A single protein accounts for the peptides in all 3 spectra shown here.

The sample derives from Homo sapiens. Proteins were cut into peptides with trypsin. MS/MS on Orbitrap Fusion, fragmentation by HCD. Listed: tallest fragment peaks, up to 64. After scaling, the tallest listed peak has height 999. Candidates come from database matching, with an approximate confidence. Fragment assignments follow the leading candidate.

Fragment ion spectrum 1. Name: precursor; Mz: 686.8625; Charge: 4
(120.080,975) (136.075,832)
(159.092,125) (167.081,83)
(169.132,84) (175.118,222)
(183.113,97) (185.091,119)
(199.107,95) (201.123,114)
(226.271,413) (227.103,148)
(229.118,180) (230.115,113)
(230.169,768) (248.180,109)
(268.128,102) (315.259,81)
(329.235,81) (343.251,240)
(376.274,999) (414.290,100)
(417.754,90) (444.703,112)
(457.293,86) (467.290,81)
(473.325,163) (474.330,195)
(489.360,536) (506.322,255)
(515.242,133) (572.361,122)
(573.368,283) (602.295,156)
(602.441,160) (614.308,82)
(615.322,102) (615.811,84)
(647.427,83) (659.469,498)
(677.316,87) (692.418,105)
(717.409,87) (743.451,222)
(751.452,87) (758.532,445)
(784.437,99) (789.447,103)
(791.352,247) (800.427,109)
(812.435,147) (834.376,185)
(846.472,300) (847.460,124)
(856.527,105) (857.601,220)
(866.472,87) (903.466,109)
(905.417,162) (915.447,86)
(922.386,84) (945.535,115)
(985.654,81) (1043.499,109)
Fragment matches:
120.08 immonium F
136.08 immonium Y
159.09 immonium W
230.17 whole tag
315.26 a_1
343.25 b_1
376.27 y_1
489.36 y_2
506.32 b_2
615.32 y_8^2
751.45 y_4
789.45 b_4
846.47 b_5
866.47 y_5
945.54 b_6
Proposed sequence: (+229.16)-LYPWGVVEVENPEHN(+0.98)DFLK(+229.16)
Confidence: 0.95
Runners-up: none found

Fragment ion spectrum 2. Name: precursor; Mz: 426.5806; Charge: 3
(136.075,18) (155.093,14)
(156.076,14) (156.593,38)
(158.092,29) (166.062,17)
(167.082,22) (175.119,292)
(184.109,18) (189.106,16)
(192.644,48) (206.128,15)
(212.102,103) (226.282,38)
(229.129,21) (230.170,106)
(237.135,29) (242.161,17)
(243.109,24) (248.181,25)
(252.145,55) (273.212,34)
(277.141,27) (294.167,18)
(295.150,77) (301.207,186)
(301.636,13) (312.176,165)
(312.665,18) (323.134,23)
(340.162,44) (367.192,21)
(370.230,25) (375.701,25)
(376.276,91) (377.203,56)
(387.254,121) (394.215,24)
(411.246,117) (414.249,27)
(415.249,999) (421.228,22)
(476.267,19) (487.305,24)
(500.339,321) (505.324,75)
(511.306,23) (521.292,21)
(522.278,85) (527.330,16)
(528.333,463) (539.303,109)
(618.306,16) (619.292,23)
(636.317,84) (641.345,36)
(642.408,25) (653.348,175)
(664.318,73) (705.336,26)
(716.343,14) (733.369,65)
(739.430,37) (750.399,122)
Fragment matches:
156.59 y_2^2
158.09 y_1-17
175.12 y_1
184.11 int PN-28
206.13 y_3^2
212.10 int PN
230.17 whole tag
237.14 int VH
243.11 int NQ
273.21 a_1
294.17 y_2-18
295.15 y_2-17
301.21 b_1
312.18 y_2
340.16 int PNQ
367.19 y_6-17^2
375.70 y_6^2
387.25 a_2
394.22 y_3-17
411.25 y_3
415.25 b_2
500.34 a_3
511.31 b_3-17
521.29 y_4-18
522.28 y_4-17
528.33 b_3
539.30 y_4
636.32 y_5-17
653.35 y_5
733.37 y_6-17
739.43 b_5
750.40 y_6
Proposed sequence: (+229.16)-ANLPNQVHR
Confidence: 0.99
Runners-up: none found

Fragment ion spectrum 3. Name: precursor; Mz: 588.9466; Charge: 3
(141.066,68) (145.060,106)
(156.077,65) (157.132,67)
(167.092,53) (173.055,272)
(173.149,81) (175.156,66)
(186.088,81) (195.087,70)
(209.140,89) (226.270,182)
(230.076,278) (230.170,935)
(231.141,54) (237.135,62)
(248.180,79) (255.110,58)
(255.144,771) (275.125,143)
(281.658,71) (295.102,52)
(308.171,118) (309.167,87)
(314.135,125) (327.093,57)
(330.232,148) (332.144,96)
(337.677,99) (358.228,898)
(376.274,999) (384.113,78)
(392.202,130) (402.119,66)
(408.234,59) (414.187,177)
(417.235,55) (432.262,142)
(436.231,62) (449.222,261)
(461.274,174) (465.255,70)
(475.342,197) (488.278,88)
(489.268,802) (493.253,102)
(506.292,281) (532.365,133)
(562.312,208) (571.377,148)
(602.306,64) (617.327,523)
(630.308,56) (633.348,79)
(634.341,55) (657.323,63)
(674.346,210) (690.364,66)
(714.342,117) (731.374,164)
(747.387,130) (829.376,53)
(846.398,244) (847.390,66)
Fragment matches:
145.06 int GD-28
167.09 int GH-28
173.06 int GD
186.09 int QG
195.09 int GH
230.08 int GGD
230.17 whole tag
237.14 y_2-18
255.14 y_2
275.13 int HH
281.66 y_5^2
308.17 int LGH
330.23 a_1
332.14 int GHH
358.23 b_1
392.20 y_3
449.22 y_4
461.27 a_2
489.27 b_2
562.31 y_5
617.33 b_3
633.35 y_6
657.32 b_4-17
674.35 b_4
690.36 y_7
714.34 b_5-17
731.37 b_5
747.39 y_8
829.38 b_6-17
846.40 b_6
Proposed sequence: (+229.16)-QMQGGDGDGGALGHHV
Confidence: 0.99
Runners-up: none found

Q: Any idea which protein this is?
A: Septin-2 (SEPTIN2, Q15019).

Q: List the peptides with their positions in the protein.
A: ANLPNQVHR (21-29), LYPWGVVEVENPEHNDFLK (257-275), QMQGGDGDGGALGHHV (346-361).

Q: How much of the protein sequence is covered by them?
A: The coverage comes to 44 of 361 residues, or 12%.